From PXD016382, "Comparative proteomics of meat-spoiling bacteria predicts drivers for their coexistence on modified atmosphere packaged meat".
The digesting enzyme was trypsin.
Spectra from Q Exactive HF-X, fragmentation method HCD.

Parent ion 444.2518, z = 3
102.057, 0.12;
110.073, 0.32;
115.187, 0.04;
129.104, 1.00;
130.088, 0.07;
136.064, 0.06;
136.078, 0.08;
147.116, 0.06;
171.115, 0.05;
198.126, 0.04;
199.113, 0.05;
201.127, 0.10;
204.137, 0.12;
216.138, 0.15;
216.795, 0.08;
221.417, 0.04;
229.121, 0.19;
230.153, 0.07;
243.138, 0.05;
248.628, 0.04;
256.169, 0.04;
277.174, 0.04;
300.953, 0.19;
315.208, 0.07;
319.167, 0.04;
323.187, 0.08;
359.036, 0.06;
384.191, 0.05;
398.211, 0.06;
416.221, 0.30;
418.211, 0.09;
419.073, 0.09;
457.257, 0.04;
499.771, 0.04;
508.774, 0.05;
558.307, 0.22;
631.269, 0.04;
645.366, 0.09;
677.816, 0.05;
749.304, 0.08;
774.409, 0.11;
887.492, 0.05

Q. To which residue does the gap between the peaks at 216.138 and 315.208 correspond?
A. A difference of 99.070 is observed; it matches valine (V), residue mass 99.068.

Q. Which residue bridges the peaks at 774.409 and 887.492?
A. gap=113.083; residue=leucine or isoleucine (L/I); residue mass=113.084

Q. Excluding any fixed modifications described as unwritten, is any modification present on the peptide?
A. Yes; deamidation on N10.

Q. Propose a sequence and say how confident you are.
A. SKVEIETKPN(deam)GK [near certain]

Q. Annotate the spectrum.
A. y1 at 147.116 | y2 at 204.137 | y3 at 319.167 | y4 at 416.221 | y6 at 645.366 | y6++ at 323.187 | y7 at 774.409 | y8 at 887.492 | y9++ at 508.774 | y10++ at 558.307 | b2 at 216.138 | b3 at 315.208 | y1-H2O at 129.104 | y1-NH3 at 130.088 | y4-H2O at 398.211 | y9-H2O++ at 499.771 | b2-H2O at 198.126 | b2-NH3 at 199.113 | immonium E at 102.057

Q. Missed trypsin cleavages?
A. Missed after K2; count 1.